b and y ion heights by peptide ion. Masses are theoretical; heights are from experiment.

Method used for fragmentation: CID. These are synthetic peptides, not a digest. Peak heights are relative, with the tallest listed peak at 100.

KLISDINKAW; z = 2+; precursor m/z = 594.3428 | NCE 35
(205.097, 14) = y1
(242.186, 7) = b2
(276.134, 18) = y2
(279.168, 1) = b5++
(316.182, 1) = y5++
(355.270, 13) = b3
(404.229, 7) = y3
(417.211, 1) = y7++
(442.302, 5) = b4
(456.779, 8) = b8++
(473.753, 1) = y8++
(492.298, 100) = b9++
(518.272, 9) = y4
(530.295, 1) = y9++
(557.329, 20) = b5
(631.356, 15) = y5
(670.413, 13) = b6
(746.383, 8) = y6
(784.456, 15) = b7
(833.415, 30) = y7
(912.551, 38) = b8
(946.499, 33) = y8
(983.588, 21) = b9
(1059.583, 22) = y9

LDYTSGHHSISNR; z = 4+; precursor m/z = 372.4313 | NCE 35
(145.085, 1) = y2++
(175.119, 2) = y1
(188.601, 1) = y3++
(229.118, 11) = b2
(238.461, 1) = y6+++
(245.143, 1) = y4++
(284.147, 1) = y7+++
(288.659, 1) = y5++
(289.162, 2) = y2
(303.155, 1) = y8+++
(304.472, 1) = b8+++
(332.165, 2) = y9+++
(333.482, 1) = b9+++
(357.188, 3) = y6++
(365.848, 1) = y10+++
(376.194, 4) = y3
(387.674, 1) = b7++
(392.182, 1) = b3
(400.188, 1) = b11+++
(420.202, 79) = y11+++
(425.718, 4) = y7++
(454.228, 8) = y8++
(456.204, 2) = b8++
(458.545, 100) = y12+++
(489.278, 3) = y4
(493.229, 1) = b4
(497.744, 16) = y9++
(499.720, 7) = b9++
(548.268, 32) = y10++
(556.262, 1) = b10++
(576.310, 1) = y5
(580.261, 1) = b5
(599.778, 1) = b11++
(629.800, 1) = y11++
(637.283, 1) = b6
(713.369, 1) = y6
(774.342, 1) = b7
(911.401, 1) = b8

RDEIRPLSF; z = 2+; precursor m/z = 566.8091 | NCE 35
(166.086, 6) = y1
(253.118, 22) = y2
(272.135, 45) = b2
(310.182, 1) = y5++
(335.685, 18) = b5++
(366.202, 4) = y3
(384.212, 12) = b6++
(401.178, 94) = b3
(431.245, 1) = y7++
(440.754, 18) = b7++
(463.255, 36) = y4
(484.270, 75) = b8++
(488.759, 2) = y8++
(514.262, 15) = b4
(619.356, 8) = y5
(670.363, 23) = b5
(732.440, 100) = y6
(767.416, 2) = b6
(861.483, 39) = y7
(880.500, 1) = b7
(967.532, 2) = b8
(976.510, 25) = y8

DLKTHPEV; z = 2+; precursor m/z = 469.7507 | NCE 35
(229.118, 8) = b2
(241.124, 1) = y4++
(247.129, 2) = y2
(298.164, 1) = b5++
(344.182, 70) = y3
(346.690, 1) = b6++
(355.695, 14) = y6++
(357.213, 2) = b3
(411.211, 71) = b7++
(412.237, 100) = y7++
(458.261, 3) = b4
(481.241, 3) = y4
(582.288, 16) = y5
(595.320, 59) = b5
(692.373, 3) = b6
(710.383, 20) = y6
(821.415, 1) = b7
(823.467, 1) = y7

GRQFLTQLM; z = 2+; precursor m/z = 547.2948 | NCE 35
(214.130, 1) = b2
(245.132, 2) = b4++
(263.142, 11) = y2
(342.188, 2) = b3
(352.198, 1) = b6++
(391.201, 7) = y3
(416.227, 5) = b7++
(472.769, 100) = b8++
(489.257, 4) = b4
(492.249, 20) = y4
(518.784, 13) = y8++
(602.341, 26) = b5
(605.333, 3) = y5
(703.389, 11) = b6
(752.401, 1) = y6
(831.447, 22) = b7
(880.460, 1) = y7
(944.531, 14) = b8
(1036.561, 1) = y8

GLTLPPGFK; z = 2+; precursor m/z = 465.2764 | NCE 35
(147.113, 1) = y1
(171.113, 9) = b2
(272.160, 16) = b3
(273.158, 2) = y5++
(294.181, 1) = y2
(329.700, 1) = y6++
(351.203, 1) = y3
(380.224, 29) = y7++
(385.245, 33) = b4
(436.766, 1) = y8++
(448.255, 2) = y4
(482.297, 1) = b5
(545.308, 100) = y5
(579.350, 1) = b6
(636.372, 1) = b7
(658.392, 22) = y6
(759.440, 40) = y7
(783.440, 1) = b8
(872.524, 1) = y8

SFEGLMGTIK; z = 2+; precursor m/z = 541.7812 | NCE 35
(235.108, 31) = b2
(260.197, 3) = y2
(275.157, 1) = y5++
(360.210, 1) = y7++
(361.245, 5) = y3
(364.150, 15) = b3
(418.266, 25) = y4
(421.172, 4) = b4
(424.731, 8) = y8++
(498.265, 7) = y9++
(534.256, 8) = b5
(549.307, 28) = y5
(662.391, 8) = y6
(665.296, 12) = b6
(719.412, 63) = y7
(722.318, 5) = b7
(823.365, 3) = b8
(848.455, 100) = y8
(936.450, 3) = b9
(995.523, 1) = y9

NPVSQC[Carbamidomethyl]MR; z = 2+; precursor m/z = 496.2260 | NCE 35
(175.119, 8) = y1
(212.103, 14) = b2
(306.159, 9) = y2
(311.171, 35) = b3
(341.144, 2) = y5++
(390.678, 20) = y6++
(398.203, 8) = b4
(439.205, 72) = y7++
(466.190, 25) = y3
(526.262, 3) = b5
(594.249, 23) = y4
(681.281, 100) = y5
(686.293, 2) = b6
(780.349, 21) = y6
(817.333, 3) = b7
(877.402, 1) = y7

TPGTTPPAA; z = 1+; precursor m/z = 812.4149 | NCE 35
(256.129, 1) = b3
(258.145, 6) = y3
(355.198, 100) = y4
(357.177, 1) = b4
(456.245, 8) = y5
(458.225, 8) = b5
(555.277, 1) = b6
(557.293, 1) = y6
(614.314, 2) = y7
(652.330, 1) = b7
(711.367, 3) = y8
(723.367, 13) = b8

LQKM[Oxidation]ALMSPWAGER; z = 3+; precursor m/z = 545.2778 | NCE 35
(175.119, 12) = y1
(181.095, 1) = y3++
(242.150, 26) = b2
(259.144, 3) = b4++
(294.662, 2) = b5++
(304.162, 3) = y2
(309.653, 3) = y5++
(351.204, 3) = b6++
(358.180, 73) = y6++
(361.183, 31) = y3
(370.245, 7) = b3
(401.696, 27) = y7++
(416.725, 17) = b7++
(432.220, 39) = y4
(460.241, 26) = b8++
(467.216, 18) = y8++
(517.280, 33) = b4
(523.758, 31) = y9++
(559.277, 6) = y10++
(588.317, 32) = b5
(601.807, 16) = b10++
(618.299, 30) = y5
(632.794, 29) = y11++
(637.325, 19) = b11++
(665.836, 5) = b12++
(696.842, 100) = y12++
(701.401, 17) = b6
(715.352, 66) = y6
(730.357, 14) = b13++
(760.871, 19) = y13++
(802.384, 39) = y7
(832.442, 12) = b7
(919.474, 20) = b8
(933.425, 2) = y8
(1016.527, 1) = b9
(1117.546, 1) = y10
(1264.581, 1) = y11

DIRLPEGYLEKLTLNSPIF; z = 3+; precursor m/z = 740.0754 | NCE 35
(229.118, 1) = b2
(279.170, 2) = y2
(298.182, 2) = b5++
(376.223, 10) = y3
(385.219, 2) = b3
(391.214, 1) = b7++
(463.255, 23) = y4
(472.745, 2) = b8++
(498.303, 2) = b4
(516.808, 1) = y9++
(529.287, 3) = b9++
(577.298, 10) = y5
(581.329, 1) = y10++
(593.809, 4) = b10++
(595.356, 1) = b5
(637.871, 7) = y11++
(657.856, 14) = b11++
(690.382, 16) = y6
(714.398, 26) = b12++
(719.403, 4) = y12++
(724.399, 2) = b6
(764.922, 44) = b13++
(781.420, 1) = b7
(791.430, 9) = y7
(812.435, 6) = y14++
(821.464, 50) = b14++
(860.961, 1) = y15++
(878.486, 100) = b15++
(904.514, 6) = y8
(917.503, 1) = y16++
(922.002, 45) = b16++
(944.484, 6) = b8
(970.528, 4) = b17++
(995.554, 1) = y17++
(1027.070, 58) = b18++
(1032.609, 2) = y9
(1057.568, 3) = b9
(1161.651, 1) = y10
(1186.610, 4) = b10
(1274.735, 1) = y11
(1314.705, 1) = b11
(1427.789, 1) = b12
(1641.921, 1) = b14

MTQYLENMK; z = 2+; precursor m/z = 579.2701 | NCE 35
(233.095, 24) = b2
(261.123, 1) = y4++
(278.153, 8) = y2
(361.154, 33) = b3
(392.196, 21) = y3
(399.197, 1) = y6++
(463.226, 42) = y7++
(513.750, 18) = y8++
(524.217, 20) = b4
(634.323, 61) = y5
(637.301, 23) = b5
(766.344, 16) = b6
(797.386, 100) = y6
(880.387, 5) = b7
(925.445, 92) = y7
(1011.427, 20) = b8
(1026.492, 16) = y8

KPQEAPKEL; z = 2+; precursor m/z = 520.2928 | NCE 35
(226.155, 31) = b2
(242.132, 1) = b4++
(261.145, 7) = y2
(279.168, 1) = y5++
(326.177, 2) = b6++
(354.214, 4) = b3
(389.239, 5) = y3
(390.224, 18) = b7++
(454.745, 100) = b8++
(456.245, 43) = y8++
(483.256, 12) = b4
(486.292, 26) = y4
(554.293, 51) = b5
(557.329, 14) = y5
(651.346, 15) = b6
(686.372, 9) = y6
(779.441, 81) = b7
(814.430, 7) = y7
(908.484, 1) = b8
(911.483, 21) = y8

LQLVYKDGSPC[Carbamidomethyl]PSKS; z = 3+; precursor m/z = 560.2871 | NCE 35
(234.145, 1) = y2
(242.150, 13) = b2
(289.634, 1) = y5++
(321.177, 1) = y3
(338.160, 9) = y6++
(355.234, 5) = b3
(373.234, 1) = b6++
(381.676, 1) = y7++
(410.187, 1) = y8++
(418.230, 3) = y4
(430.747, 1) = b7++
(454.302, 3) = b4
(459.258, 1) = b8++
(467.700, 1) = y9++
(502.774, 2) = b9++
(531.748, 2) = y10++
(551.301, 2) = b10++
(578.260, 1) = y5
(613.280, 12) = y11++
(617.366, 2) = b5
(631.316, 1) = b11++
(662.814, 23) = y12++
(675.313, 6) = y6
(679.842, 1) = b12++
(719.356, 100) = y13++
(723.358, 2) = b13++
(745.461, 1) = b6
(762.345, 1) = y7
(783.385, 3) = y14++
(787.406, 2) = b14++
(819.367, 1) = y8
(860.488, 1) = b7
(917.509, 1) = b8
(934.393, 1) = y9
(1004.541, 3) = b9
(1062.488, 1) = y10
(1101.594, 1) = b10
(1225.552, 1) = y11
(1261.625, 1) = b11